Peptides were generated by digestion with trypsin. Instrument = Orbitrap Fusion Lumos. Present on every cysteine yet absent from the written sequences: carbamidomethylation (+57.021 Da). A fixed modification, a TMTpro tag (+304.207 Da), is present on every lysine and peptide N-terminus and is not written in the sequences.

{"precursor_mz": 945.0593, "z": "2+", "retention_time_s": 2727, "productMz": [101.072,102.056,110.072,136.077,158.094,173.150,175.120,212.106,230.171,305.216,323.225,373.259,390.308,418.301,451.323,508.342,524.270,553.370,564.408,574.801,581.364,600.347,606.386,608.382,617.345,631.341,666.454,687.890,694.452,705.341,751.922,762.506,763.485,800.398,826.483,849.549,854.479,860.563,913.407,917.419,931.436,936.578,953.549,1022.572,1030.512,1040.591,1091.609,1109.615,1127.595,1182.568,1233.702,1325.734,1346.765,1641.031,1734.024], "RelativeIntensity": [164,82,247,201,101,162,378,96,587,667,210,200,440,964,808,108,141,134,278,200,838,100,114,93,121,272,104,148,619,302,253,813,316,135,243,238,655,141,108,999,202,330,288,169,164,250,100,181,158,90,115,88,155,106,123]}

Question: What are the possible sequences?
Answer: LYLCVSSPTIK
Est. probability: 99%
Alternative assignments: none

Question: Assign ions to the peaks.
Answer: 451.323 [y1], 564.408 [y2], 762.506 [y4], 849.549 [y5], 936.578 [y6], 418.301 [b1], 581.364 [b2], 694.452 [b3], 854.479 [b4], 953.549 [b5], 1040.591 [b6], 1127.595 [b7], 1325.734 [b9], 1022.572 [b6-H2O], 1109.615 [b7-H2O], 390.308 [a1], 553.370 [a2], 666.454 [a3], 826.483 [a4], 136.077 [imm Y], 305.216 [whole tag]
Another precursor seems to contribute: TCFSMVPALQK, 2+, precursor 945.54. Ions: 800.398 [b4], 860.563 [y5], 931.436 [b5], 1030.512 [b6]